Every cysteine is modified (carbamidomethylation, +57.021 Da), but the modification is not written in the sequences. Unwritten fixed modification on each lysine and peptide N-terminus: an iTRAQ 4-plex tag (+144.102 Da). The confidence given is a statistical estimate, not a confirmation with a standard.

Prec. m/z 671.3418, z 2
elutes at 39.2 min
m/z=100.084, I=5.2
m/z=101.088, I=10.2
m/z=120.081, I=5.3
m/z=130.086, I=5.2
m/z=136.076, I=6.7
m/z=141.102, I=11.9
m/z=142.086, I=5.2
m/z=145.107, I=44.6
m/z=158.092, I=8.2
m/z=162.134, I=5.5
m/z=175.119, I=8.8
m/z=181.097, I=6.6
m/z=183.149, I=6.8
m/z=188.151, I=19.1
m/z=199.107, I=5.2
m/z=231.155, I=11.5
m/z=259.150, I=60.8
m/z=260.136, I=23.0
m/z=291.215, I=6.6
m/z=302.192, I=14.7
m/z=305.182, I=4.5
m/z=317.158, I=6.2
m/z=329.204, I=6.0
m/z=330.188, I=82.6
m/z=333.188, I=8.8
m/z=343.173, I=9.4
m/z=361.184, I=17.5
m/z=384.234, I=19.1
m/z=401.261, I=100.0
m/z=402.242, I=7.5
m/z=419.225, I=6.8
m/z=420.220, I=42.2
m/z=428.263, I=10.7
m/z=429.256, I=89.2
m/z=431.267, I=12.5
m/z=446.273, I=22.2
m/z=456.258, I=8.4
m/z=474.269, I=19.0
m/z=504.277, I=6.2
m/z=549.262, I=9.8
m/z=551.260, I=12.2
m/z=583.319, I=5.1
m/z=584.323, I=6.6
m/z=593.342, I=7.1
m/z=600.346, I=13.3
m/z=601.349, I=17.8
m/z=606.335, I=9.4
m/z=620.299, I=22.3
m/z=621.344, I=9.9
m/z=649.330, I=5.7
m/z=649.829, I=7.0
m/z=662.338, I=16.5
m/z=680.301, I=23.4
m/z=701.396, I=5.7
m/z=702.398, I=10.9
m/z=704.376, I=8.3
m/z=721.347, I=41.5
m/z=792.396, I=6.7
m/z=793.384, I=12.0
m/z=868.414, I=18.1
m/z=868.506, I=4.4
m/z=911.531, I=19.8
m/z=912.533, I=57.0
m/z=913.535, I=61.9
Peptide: DTLFTAESGTR
Estimated confidence: confident
Mods: only the fixed ones | Elemental formula: C54[13C]3H92N15[15N]O21 | Mass error: -0.3 ppm | Matched intensity: 25% | Organism: Homo sapiens | Measured neutral mass: 1340.669 Da | Order taken from the database: G9-T10
Fragment assignments: 175.119 y1, 333.188 y3, 420.220 y4, 549.262 y5, 620.299 y6, 721.347 y7, 868.414 y8, 260.136 b1, 361.184 b2, 474.269 b3, 158.092 y1-NH3, 343.173 b2-H2O, 456.258 b3-H2O, 704.376 b5-H2O, 446.273 a3, 662.338 precursor-H2O(2+), 120.081 immonium F

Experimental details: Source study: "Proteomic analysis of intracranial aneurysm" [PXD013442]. The sample analysed here came from Homo sapiens. Experimental condition: material: brain vessel tissue; groups in itraq mix: control and three intracranial aneurysm subgroups (pooled). Peptides were generated by digestion with trypsin. Acquisition: HCD on LTQ Orbitrap.